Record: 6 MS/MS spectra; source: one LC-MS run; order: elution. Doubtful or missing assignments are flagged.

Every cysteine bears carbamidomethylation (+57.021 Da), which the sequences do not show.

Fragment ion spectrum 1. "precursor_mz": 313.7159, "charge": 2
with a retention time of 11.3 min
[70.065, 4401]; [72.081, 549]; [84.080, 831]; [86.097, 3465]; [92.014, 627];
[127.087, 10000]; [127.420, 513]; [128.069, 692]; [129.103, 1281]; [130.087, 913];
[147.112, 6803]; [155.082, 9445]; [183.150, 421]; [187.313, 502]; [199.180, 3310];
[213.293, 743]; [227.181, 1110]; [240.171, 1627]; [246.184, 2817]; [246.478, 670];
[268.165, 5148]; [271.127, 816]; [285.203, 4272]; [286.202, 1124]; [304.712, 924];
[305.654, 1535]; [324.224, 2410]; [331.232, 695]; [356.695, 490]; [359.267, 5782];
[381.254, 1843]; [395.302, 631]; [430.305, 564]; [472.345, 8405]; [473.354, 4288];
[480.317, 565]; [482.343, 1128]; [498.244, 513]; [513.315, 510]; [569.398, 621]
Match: no peptide assigned

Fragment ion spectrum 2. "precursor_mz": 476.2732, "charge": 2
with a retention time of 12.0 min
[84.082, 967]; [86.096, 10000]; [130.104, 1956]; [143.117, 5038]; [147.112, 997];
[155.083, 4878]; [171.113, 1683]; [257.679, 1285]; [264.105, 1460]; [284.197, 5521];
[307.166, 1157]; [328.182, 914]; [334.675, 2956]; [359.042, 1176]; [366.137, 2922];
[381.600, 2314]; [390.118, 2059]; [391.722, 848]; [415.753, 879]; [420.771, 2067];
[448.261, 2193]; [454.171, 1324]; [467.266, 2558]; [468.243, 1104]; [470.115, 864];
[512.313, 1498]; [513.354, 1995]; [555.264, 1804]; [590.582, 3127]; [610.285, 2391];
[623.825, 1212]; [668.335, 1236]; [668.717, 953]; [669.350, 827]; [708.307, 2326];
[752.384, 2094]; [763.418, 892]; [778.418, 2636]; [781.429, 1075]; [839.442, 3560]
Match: GLILDHGAR (prob. 0.95)
Labelled peaks:
imm L/I 86.10
b3 284.20
a2 143.12
y6++ 334.68
p-H2O++ 467.27
y5 555.26
b2 171.11
b5 512.31
y6 668.34
y7 781.43
y7-H2O 763.42

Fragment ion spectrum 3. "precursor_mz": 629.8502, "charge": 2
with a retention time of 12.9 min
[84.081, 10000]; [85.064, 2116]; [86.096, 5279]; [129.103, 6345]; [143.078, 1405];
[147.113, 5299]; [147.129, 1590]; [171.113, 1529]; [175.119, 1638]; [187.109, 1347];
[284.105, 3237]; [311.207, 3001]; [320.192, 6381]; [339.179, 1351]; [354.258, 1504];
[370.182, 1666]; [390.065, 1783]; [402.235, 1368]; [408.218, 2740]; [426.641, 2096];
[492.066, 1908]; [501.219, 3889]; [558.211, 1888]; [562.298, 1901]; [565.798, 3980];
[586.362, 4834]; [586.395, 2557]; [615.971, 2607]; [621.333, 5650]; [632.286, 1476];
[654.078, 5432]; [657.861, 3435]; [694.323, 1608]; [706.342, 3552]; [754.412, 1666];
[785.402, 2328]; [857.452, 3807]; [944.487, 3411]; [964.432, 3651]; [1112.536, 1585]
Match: KSVSPPASNMLK (prob. 0.90)
Labelled peaks:
imm K-NH3 84.08
y1-H2O 129.10
p-NH3++ 621.33
y1 147.11
imm L/I 86.10
y11++ 565.80
y8 857.45
y9 944.49
b8 754.41
b4 402.24

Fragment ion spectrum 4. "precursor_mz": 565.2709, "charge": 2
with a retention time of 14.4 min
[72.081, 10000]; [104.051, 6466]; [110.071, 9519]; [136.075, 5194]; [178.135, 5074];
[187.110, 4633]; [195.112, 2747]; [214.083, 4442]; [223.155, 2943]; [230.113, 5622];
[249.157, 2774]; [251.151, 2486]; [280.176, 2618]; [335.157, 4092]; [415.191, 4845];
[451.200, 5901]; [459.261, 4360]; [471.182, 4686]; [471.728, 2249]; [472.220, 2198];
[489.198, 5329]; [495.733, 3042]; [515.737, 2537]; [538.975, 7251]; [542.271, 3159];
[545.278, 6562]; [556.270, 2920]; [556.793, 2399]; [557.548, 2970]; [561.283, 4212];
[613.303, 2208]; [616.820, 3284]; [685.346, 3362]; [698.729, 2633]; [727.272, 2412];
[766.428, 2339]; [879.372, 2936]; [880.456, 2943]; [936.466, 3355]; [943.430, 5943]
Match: VSGSDAAGYFR (prob. 0.90)
Labelled peaks:
imm V 72.08
y9 943.43
imm Y 136.08
b2 187.11
y4 542.27
p-H2O++ 556.27
y10++ 515.74
y5 613.30
y9++ 472.22

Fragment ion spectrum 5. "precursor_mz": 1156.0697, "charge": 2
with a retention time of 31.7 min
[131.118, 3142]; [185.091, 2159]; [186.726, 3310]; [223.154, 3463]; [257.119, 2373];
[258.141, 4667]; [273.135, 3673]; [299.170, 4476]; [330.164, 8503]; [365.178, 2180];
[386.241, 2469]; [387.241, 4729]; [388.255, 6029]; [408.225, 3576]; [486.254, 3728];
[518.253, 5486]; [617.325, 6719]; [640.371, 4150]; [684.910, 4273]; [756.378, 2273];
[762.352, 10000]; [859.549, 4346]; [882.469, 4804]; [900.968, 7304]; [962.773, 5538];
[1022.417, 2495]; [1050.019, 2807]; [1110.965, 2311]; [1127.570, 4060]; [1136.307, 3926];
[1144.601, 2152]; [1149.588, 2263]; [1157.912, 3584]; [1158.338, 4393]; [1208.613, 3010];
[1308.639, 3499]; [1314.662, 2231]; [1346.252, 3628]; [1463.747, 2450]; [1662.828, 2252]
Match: [Gln->pyro-Glu]-QTPSDHICVFNWLLNDLQK (prob. 0.60)
Labelled peaks:
b7 762.35
y5 617.33
y3 388.26
y2-NH3 258.14
y4-NH3 486.25
y17++ 1050.02
a2 185.09

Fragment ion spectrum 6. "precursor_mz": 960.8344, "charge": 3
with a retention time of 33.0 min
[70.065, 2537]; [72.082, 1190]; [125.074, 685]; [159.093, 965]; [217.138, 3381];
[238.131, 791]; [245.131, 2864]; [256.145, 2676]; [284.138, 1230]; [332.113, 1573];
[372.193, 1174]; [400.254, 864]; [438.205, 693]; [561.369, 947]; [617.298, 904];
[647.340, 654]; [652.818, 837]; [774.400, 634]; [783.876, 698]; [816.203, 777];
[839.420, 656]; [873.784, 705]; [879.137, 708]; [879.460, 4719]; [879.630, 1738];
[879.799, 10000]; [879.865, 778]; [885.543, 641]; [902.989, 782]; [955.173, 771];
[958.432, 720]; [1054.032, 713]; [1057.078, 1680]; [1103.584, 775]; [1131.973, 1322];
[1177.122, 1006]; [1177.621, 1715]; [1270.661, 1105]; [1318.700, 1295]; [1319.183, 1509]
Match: MIPWFVSDTTVRDFNWLIEQVKR (prob. 0.60)
Labelled peaks:
y21+++ M+1 879.80
y21+++ 879.46
a2 217.14
b2 245.13
imm P 70.07
y19++ M+1 1177.62
y21++ 1318.70
imm V 72.08
y19++ 1177.12
imm W 159.09
y18++ 1103.58
p-NH3+++ 955.17
b8-H2O 958.43
y17++ 1054.03
b14-H2O++ 839.42
y7 885.54
b6 774.40

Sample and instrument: Organism(s): Equus caballus. Conditions of this sample: material: spermatozoa; method: reversed-phase UHPLC, positive ESI, Q-TOF, auto MS/MS, label-free. The protease here was trypsin. Fragmented using CID.